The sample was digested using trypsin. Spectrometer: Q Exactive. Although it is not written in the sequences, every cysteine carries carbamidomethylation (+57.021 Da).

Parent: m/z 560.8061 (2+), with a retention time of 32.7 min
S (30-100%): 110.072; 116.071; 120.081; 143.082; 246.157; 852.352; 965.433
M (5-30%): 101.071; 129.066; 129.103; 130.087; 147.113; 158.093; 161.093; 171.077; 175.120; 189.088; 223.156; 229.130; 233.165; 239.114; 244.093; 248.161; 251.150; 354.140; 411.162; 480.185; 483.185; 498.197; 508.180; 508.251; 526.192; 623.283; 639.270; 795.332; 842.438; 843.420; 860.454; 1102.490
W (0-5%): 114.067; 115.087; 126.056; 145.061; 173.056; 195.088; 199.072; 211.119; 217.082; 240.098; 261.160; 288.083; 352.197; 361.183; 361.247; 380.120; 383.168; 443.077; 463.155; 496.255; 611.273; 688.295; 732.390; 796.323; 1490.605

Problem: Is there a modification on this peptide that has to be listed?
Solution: No, none.

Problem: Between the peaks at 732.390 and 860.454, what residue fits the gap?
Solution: The peaks are 128.064 apart, matching glutamine (Q) with residue mass 128.059.

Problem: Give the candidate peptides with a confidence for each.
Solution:
#1 FLQQNEITK [0.99]

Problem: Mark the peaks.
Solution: 101.071 [Imm-Q], 120.081 [Imm-F], 129.103 [y1-H2O+], 130.087 [y1-NH3+], 147.113 [y1+], 233.165 [a2+], 248.161 [y2+], 261.160 [b2+], 361.247 [y3+], 732.390 [y6+], 842.438 [y7-H2O+], 843.420 [y7-NH3+], 860.454 [y7+]

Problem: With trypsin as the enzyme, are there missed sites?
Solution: No missed cleavages.

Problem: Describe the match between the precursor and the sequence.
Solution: The m/z calculates to 560.8035, so the error is +4.7 ppm.